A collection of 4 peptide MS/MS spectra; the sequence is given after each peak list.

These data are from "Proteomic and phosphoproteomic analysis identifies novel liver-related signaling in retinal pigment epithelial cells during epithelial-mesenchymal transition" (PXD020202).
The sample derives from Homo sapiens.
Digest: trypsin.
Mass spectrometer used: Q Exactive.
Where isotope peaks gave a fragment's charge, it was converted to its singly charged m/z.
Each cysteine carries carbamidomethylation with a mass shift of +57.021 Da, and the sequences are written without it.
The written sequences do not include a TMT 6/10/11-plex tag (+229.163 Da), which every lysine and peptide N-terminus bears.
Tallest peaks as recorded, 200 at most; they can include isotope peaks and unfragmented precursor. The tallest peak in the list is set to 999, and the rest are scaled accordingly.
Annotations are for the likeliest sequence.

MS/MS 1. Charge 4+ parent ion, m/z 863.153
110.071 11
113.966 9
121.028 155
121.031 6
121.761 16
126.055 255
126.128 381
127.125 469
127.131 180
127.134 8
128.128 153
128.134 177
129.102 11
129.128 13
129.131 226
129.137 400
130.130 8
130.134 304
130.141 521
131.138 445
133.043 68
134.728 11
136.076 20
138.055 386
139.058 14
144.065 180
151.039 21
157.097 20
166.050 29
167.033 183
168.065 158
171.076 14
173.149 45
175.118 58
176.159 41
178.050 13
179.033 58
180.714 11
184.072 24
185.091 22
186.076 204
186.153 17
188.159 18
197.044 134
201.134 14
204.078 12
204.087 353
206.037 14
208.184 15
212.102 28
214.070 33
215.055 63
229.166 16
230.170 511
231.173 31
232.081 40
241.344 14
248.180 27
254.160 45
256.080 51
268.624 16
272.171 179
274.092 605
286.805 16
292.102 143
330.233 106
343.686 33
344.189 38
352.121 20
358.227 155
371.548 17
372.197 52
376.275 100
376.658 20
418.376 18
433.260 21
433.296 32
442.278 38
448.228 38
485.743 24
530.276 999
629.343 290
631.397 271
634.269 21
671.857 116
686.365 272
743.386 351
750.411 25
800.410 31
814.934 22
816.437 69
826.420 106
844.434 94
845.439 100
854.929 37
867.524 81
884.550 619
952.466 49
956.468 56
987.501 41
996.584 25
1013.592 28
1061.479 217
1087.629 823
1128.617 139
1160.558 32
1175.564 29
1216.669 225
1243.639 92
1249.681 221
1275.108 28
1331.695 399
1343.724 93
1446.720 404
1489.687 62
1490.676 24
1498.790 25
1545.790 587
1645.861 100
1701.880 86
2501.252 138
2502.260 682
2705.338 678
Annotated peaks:
ion	m/z
y1+	376.275
y2+	433.296
y4+	631.397
y6+	884.550
y7+	1013.592
y8+	1128.617
y9+	1243.639
y10++	671.857
y12+	1498.790
b1+	358.227
b3+	530.276
b4+	629.343
b5+	686.365
b6+	743.386
b7+	844.434
b9+	1061.479
b10+	1160.558
b13+	1489.687
y6-NH3+	867.524
b7-H2O+	826.420
a1+	330.233
a7+	816.437
oxonium HexNAc fragment	138.055
oxonium HexNAc fragment	144.065
oxonium HexNAc-2H2O	168.065
oxonium HexNAc-H2O	186.076
oxonium HexNAc	204.087
oxonium NeuAc-H2O	274.092
oxonium NeuAc	292.102
Y0+	2502.260
Y1+	2705.338
internal-VG-CO	129.102
internal-VG	157.097
internal-PR	254.160
C(cam) immonium	133.043
cleaved tag	230.170
tag reporter	126.128
tag reporter	127.125
tag reporter	127.131
tag reporter	127.134
tag reporter	128.128
tag reporter	128.134
tag reporter	129.128
tag reporter	129.131
tag reporter	129.137
tag reporter	130.130
tag reporter	130.134
tag reporter	130.141
tag reporter	131.138
oxonium HexNAc fragment iso1	139.058
cleaved tag iso1	231.173
b7+ iso1	845.439
Possible identities:
* QGDVGGTCGVVDDEPRPTGK with O-linked sugar of composition HexNAc1Hex1NeuAc2 (+947.323 Da) (unlocalised), 0.90
Precursor neutral mass: 3448.583 Da

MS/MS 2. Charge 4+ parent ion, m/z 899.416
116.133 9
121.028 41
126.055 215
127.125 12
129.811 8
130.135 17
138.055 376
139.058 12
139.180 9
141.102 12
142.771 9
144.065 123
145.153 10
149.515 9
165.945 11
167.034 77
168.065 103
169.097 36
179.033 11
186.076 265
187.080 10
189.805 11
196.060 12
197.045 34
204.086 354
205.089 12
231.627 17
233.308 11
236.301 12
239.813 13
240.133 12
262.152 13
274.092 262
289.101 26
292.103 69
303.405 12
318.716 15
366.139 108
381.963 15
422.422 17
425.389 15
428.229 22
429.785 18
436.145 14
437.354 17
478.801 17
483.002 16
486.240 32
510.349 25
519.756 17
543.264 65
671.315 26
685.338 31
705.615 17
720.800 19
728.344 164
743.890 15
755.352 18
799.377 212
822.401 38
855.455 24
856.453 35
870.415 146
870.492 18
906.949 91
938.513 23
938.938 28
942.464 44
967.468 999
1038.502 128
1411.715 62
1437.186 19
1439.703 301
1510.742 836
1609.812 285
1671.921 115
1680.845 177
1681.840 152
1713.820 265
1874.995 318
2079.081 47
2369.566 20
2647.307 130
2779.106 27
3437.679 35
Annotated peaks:
ion	m/z
y2+	262.152
y4+	486.240
y5+	543.264
y6+	671.315
y7+	728.344
y8+	799.377
y9+	870.415
y10+	967.468
y11+	1038.502
y11++	519.756
b5+	855.455
b5++	428.229
b13+	1439.703
b14+	1510.742
b15+	1609.812
b16+	1680.845
a13+	1411.715
oxonium HexNAc fragment	138.055
oxonium HexNAc fragment	144.065
oxonium HexNAc-2H2O	168.065
oxonium HexNAc-H2O	186.076
oxonium HexNAc	204.086
oxonium NeuAc-H2O	274.092
oxonium NeuAc	292.103
oxonium HexHexNAc	366.139
Y0+	2647.307
internal-AP-CO	141.102
internal-AP	169.097
internal-APA	240.133
tag reporter	127.125
tag reporter	130.135
oxonium HexNAc fragment iso1	139.058
oxonium HexNAc-H2O iso1	187.080
oxonium HexNAc iso1	205.089
b16+ iso1	1681.840
Possible identities:
* ERQPDGTPGGSGAAVAPAAGQGSHSR + O-linked sugar of composition HexNAc1Hex1NeuAc2 (+947.323 Da) (site open), 0.90
Precursor neutral mass: 3593.635 Da

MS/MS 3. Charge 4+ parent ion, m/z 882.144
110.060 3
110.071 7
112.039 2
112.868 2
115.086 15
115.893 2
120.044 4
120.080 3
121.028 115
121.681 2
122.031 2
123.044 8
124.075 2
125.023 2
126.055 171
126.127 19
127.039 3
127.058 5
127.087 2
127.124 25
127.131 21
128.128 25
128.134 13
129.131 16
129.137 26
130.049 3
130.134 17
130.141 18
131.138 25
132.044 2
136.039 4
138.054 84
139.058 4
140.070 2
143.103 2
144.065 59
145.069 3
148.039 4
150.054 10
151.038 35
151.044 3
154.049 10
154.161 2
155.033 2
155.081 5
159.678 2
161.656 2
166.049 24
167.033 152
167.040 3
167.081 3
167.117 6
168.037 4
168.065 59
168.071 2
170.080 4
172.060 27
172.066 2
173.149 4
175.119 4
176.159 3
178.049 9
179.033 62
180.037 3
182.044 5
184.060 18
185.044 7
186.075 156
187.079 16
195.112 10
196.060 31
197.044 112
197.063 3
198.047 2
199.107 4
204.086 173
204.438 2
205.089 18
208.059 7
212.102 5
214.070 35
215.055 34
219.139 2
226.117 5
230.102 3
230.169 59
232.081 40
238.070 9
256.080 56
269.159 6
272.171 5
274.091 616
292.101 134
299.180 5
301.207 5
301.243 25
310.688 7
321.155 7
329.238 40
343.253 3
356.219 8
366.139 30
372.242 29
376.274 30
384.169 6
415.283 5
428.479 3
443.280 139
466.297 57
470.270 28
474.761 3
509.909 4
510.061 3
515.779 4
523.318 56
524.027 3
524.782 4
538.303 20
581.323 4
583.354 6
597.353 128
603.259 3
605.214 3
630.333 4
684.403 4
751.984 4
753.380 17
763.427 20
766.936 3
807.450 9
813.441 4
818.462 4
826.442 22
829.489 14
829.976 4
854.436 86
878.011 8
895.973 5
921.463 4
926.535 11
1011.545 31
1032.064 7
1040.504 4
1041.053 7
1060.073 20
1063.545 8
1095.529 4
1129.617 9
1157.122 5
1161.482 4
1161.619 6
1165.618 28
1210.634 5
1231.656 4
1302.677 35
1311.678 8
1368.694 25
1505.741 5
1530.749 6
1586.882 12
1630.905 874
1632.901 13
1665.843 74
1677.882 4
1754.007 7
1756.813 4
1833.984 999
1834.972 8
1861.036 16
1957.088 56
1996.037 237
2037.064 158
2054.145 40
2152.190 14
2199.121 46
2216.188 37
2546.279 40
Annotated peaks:
ion	m/z
y4+	470.270
y9+	1011.545
y11+	1165.618
y12+	1302.677
b1+	329.238
b2+	466.297
b3+	523.318
a1+	301.243
oxonium HexNAc fragment	138.054
oxonium HexNAc fragment	144.065
oxonium HexNAc-2H2O	168.065
oxonium HexNAc-H2O	186.075
oxonium HexNAc	204.086
oxonium NeuAc-H2O	274.091
oxonium NeuAc	292.101
oxonium HexHexNAc	366.139
Y0+	1630.905
Y1+	1833.984
internal-GP-CO	127.087
internal-GP	155.081
internal-PP-CO	167.117
internal-PP	195.112
internal-PT	199.107
cleaved tag	230.169
tag reporter	126.127
tag reporter	127.124
tag reporter	127.131
tag reporter	128.128
tag reporter	128.134
tag reporter	129.131
tag reporter	129.137
tag reporter	130.134
tag reporter	130.141
tag reporter	131.138
oxonium HexNAc fragment iso1	139.058
oxonium HexNAc fragment iso1	145.069
oxonium HexNAc-H2O iso1	187.079
oxonium HexNAc iso1	205.089
Y1+ iso1	1834.972
Possible identities:
* VHGPPTETLPTPR plus O-linked sugar of composition HexNAc2Hex2NeuAc4 (+1894.646 Da), site not determined, 0.90
Precursor neutral mass: 3524.547 Da

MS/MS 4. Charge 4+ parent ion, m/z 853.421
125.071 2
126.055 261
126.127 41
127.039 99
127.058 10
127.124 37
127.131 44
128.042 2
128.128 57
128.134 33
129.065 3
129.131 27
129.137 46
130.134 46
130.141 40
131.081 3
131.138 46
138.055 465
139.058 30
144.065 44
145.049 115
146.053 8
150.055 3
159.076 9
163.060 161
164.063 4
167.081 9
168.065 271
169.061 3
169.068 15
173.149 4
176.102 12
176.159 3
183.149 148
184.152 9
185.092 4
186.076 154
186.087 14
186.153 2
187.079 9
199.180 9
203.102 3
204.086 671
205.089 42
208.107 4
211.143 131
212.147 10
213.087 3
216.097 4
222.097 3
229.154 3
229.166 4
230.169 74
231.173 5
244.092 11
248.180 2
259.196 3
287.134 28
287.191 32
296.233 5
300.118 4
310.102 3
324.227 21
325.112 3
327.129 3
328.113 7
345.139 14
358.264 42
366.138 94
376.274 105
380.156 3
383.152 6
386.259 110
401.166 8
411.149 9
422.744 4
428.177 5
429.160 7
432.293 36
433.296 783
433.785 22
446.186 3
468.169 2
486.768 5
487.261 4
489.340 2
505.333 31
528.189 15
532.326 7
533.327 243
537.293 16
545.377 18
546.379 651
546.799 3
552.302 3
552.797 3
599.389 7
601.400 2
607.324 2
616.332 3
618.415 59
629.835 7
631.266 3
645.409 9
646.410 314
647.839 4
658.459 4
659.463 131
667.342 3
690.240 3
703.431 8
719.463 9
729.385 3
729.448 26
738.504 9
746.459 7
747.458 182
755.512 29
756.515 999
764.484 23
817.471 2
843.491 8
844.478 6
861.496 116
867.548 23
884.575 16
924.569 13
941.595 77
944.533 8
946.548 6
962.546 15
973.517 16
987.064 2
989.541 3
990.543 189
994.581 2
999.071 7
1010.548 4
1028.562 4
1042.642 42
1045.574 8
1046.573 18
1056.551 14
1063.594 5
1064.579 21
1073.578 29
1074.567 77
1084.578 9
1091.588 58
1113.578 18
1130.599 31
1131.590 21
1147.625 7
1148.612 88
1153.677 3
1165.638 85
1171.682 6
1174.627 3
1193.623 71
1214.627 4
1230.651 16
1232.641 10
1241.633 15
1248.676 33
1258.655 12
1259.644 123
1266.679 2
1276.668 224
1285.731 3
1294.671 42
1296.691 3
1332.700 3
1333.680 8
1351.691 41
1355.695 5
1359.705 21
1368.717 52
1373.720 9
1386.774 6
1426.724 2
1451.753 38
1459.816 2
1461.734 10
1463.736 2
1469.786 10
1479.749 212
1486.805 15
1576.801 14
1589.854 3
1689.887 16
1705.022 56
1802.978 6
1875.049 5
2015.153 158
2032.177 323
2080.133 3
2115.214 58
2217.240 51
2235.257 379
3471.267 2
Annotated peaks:
ion	m/z
y1+	376.274
y2+	433.296
y3+	546.379
y4+	659.463
y5+	756.515
y6+	884.575
y7+	941.595
y8+	1042.642
b1+	287.191
b2+	386.259
b3+	533.327
b4+	646.410
b5+	747.458
b6+	861.496
b7+	990.543
b8+	1091.588
b9+	1148.612
b10+	1276.668
b12+	1486.805
y6-NH3+	867.548
y7-NH3+	924.569
b5-H2O+	729.448
b7-NH3+	973.517
b8-H2O+	1073.578
b8-NH3+	1074.567
b9-H2O+	1130.599
b10-H2O+	1258.655
b10-NH3+	1259.644
b12-NH3+	1469.786
a2+	358.264
a3+	505.333
a4+	618.415
a5+	719.463
a7+	962.546
a8+	1063.594
a10+	1248.676
oxonium HexNAc fragment	138.055
oxonium HexNAc fragment	144.065
oxonium HexNAc-2H2O	168.065
oxonium HexNAc-H2O	186.076
oxonium HexNAc	204.086
oxonium HexHexNAc	366.138
oxonium Hex2HexNAc	528.189
Y0+	2032.177
Y1+	2235.257
internal-TG-CO	131.081
internal-TG	159.076
internal-PL-CO	183.149
internal-GQ	186.087
internal-PL	211.143
internal-TN	216.097
internal-NE	244.092
internal-TGQ	287.134
internal-PLI	324.227
internal-TNE-H2O	327.129
internal-TNE	345.139
internal-TNET	446.186
cleaved tag	230.169
tag reporter	126.127
tag reporter	127.124
tag reporter	127.131
tag reporter	128.128
tag reporter	128.134
tag reporter	129.131
tag reporter	129.137
tag reporter	130.134
tag reporter	130.141
tag reporter	131.138
oxonium HexNAc fragment iso1	139.058
oxonium HexNAc-2H2O iso1	169.068
internal-PL-CO iso1	184.152
oxonium HexNAc-H2O iso1	187.079
oxonium HexNAc iso1	205.089
internal-PL iso1	212.147
cleaved tag iso1	231.173
Possible identities:
* GVFITN[Glycan:HexNAc2Hex6]ETGQPLIGK, 0.90
Source protein: Lysosomal alpha-glucosidase (GAA, P10253); Residues: 465-479; Precursor neutral mass: 3409.655 Da